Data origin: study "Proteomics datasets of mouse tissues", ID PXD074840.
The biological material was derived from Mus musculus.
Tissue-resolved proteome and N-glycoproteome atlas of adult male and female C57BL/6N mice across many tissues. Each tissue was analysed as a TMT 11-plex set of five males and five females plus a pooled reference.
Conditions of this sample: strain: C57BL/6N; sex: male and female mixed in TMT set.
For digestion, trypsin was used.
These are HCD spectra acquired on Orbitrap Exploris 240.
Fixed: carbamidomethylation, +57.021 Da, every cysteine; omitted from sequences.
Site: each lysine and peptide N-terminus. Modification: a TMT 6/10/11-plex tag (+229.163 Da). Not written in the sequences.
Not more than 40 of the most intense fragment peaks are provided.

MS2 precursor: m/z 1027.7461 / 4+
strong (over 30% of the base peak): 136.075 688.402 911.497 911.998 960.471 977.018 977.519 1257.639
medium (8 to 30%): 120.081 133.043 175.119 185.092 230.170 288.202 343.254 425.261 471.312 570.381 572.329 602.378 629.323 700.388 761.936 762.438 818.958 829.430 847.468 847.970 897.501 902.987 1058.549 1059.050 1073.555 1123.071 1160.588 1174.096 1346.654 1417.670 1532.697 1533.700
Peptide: IQVFEKGDFNGQMYETTEDCPSIMEQFHLR, 99%
Elemental formula: C175[13C]8H277N43[15N]2O56S3; Mass error: -0.7 ppm; Bonds covered: 24 of 29; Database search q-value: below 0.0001; Taxon: Mus musculus; Observed mass: 4106.955 Da; Order not shown by the fragments: F4-K6, G7-D8, T16-E18
Identified fragments: 120.08 Imm-F | 133.04 Imm-C(cam) | 136.08 Imm-Y | 175.12 y1+ | 185.09 int. PS | 230.17 tag ion | 288.20 y2+ | 343.25 b1+ | 425.26 y3+ | 471.31 b2+ | 570.38 b3+ | 572.33 y4+ | 602.38 b6++ | 629.32 y10++ | 688.40 b8++ | 700.39 y5+ | 761.94 b9++ | 762.44 b9++ iso1 | 818.96 b10++ | 829.43 y6+ | 847.47 b11++ | 847.97 b11++ iso1 | 902.99 b12-NH3++ | 911.50 b12++ | 912.00 b12++ iso1 | 960.47 y7+ | 977.02 b13++ | 977.52 b13++ iso1 | 1058.55 b14++ | 1059.05 b14++ iso1 | 1073.56 y8+ | 1123.07 b15++ | 1160.59 y9+ | 1257.64 y10+ | 1417.67 y11+ | 1532.70 y12+ | 1533.70 y12+ iso1